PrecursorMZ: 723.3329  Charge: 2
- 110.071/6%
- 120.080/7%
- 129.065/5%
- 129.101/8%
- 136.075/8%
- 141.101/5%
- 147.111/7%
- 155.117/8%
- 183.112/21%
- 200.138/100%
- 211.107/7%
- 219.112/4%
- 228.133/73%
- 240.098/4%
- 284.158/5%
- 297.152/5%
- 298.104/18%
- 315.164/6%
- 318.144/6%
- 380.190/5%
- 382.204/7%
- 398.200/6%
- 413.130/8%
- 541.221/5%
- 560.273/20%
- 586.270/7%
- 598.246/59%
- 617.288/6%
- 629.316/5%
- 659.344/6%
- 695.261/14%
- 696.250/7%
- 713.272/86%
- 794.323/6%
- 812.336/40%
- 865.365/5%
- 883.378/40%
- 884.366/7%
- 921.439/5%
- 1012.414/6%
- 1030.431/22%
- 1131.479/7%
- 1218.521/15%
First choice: NLSTFAVDGKDC[+47.9847]K, 0.90
Chemical formula: C59H96N16O24S
Calculated mass: 1444.6504 Da
Species: Mus musculus
Explained peaks: a2 (200.138), y6 (713.272), b2 (228.133), y5 (598.246), y7 (812.336), y8 (883.378), y9 (1030.431), y2 (298.104), y11 (1218.521), y6-H2O (695.261), y1-H2O (129.101), y3 (413.130), b2-NH3 (211.107), y10 (1131.479), y1 (147.111), y6-NH3 (696.250), imm. F (120.080), b4-H2O (398.200), b6-NH3 (617.288), b3 (315.164), y7-H2O (794.323), b3-H2O (297.152), y4 (541.221), y8-H2O (865.365), FA internal (219.112)

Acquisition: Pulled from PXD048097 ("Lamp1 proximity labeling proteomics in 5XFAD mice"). The sample was taken from Mus musculus. Proteins were cut into peptides with trypsin. The measurements used Q Exactive as the mass spectrometer and HCD for fragmentation.